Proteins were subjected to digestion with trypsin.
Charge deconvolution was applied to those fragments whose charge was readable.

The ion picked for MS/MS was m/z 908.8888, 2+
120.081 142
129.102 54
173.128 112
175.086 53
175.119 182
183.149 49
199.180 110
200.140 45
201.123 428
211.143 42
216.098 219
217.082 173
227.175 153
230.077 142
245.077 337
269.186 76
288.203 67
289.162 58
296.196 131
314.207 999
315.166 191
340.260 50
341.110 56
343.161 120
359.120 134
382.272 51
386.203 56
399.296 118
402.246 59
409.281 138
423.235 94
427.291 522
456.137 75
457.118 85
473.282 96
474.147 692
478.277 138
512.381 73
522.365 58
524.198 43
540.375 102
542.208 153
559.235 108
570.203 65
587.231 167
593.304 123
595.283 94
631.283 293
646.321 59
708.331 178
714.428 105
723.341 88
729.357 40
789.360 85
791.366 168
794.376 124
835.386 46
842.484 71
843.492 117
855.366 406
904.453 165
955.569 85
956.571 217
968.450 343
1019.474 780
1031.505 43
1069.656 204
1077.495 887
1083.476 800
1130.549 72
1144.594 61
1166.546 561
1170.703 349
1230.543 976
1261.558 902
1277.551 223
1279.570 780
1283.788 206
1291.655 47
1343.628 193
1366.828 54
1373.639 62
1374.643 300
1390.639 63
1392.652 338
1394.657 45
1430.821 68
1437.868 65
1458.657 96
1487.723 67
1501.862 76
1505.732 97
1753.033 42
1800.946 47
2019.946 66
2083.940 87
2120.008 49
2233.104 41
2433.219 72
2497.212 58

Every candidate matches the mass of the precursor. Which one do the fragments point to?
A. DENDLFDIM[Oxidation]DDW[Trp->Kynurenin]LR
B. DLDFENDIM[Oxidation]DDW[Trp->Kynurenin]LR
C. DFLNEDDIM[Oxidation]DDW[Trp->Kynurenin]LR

Select A (DENDLFDIM[Oxidation]DDW[Trp->Kynurenin]LR).

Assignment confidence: highly likely
Peak labels:
Imm-F	120.081
y1	175.119
a2	217.082
b2	245.077
y2	288.203
b3-H2O	341.110
int. NDL	343.161
b3	359.120
b4-H2O	456.137
b4-NH3	457.118
b4	474.147
y3	478.277
a5	559.235
b5-NH3	570.203
b5	587.231
y4	593.304
y5	708.331
y6-CH4SO	791.366
y6	855.366
y7-CH4SO	904.453
y7	968.450
y8-CH4SO	1019.474
y8	1083.476
y9-CH4SO	1166.546
y9	1230.543
y10	1343.628
y11-CH4SO	1394.657
y11	1458.657